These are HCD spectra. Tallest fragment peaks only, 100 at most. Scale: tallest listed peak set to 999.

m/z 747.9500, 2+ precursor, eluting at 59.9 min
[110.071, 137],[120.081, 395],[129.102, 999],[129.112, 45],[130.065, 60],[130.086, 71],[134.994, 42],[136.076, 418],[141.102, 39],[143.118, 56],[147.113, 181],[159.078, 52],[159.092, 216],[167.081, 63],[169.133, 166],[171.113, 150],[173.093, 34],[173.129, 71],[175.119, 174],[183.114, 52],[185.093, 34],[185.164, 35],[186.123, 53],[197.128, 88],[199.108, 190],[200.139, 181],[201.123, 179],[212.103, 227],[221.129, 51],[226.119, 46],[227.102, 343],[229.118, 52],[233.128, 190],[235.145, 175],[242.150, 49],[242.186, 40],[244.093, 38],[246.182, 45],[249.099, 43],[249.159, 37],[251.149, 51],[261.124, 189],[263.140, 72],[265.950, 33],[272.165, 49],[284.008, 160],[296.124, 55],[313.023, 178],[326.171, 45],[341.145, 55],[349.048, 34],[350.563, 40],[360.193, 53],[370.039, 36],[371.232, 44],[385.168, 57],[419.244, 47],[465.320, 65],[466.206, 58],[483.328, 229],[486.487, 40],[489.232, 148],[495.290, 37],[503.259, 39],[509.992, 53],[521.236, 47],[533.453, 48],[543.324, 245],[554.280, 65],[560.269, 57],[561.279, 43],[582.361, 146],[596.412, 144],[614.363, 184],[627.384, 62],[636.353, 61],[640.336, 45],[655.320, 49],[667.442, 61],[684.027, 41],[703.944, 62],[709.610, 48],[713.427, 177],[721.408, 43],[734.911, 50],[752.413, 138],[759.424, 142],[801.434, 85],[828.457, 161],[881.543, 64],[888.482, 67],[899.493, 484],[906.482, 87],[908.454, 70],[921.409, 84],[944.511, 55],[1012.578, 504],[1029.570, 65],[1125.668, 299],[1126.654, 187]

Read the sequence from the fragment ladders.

The precursor at m/z 747.9500, charge 2+, has a neutral mass of 1493.885 Da.

y series, read from the C-terminus, starting from water plus a proton (19.018):
y1 175.119: +156.101 = R
y? 543.324: +368.205 = a stretch of undetermined residues
y? 614.363: +71.039 = A
y? 713.427: +99.064 = V
y? 828.457: +115.030 = D
y? 899.493: +71.036 = A
y? 1012.578: +113.085 = L/I
y? 1125.668: +113.090 = L/I
Spacing between the final y ion and MH+: 369.22 = a stretch of undetermined residues

b series, read from the N-terminus, beginning at a proton (1.007):
b2 171.113: +170.106 = possibly A + V, or G + L/I (order not shown)
b3 242.150: +71.037 = A
b5 483.328: +241.178 = possibly K + L/I (order not shown)
b6 596.412: +113.084 = L/I
b? 881.543: +285.131 = possibly E + R, or V + W (order not shown)

The complement of y 1125.668 lies 128.08 from b 242.150: K

The steps fix <gap 170.106>AKLLADVA<gap 368.205>R, where a mass stands for residues that they leave open. Read L as L or I.

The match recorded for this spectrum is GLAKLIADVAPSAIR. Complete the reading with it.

GL weighs 170.106, for the gap of 170.106.
PSAI weighs 368.206, for the gap of 368.205.
The whole peptide comes to 1493.893 Da, against 1493.885 measured.

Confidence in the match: very high
Interpreted peaks: 175.119 is y1, 543.324 is y5, 614.363 is y6, 713.427 is y7, 828.457 is y8, 899.493 is y9, 1012.578 is y10, 1125.668 is y11, 627.384 is y12++, 171.113 is b2, 242.150 is b3, 483.328 is b5, 596.412 is b6, 881.543 is b9, 465.320 is b5-H2O, 143.118 is a2, 129.112 is imm. R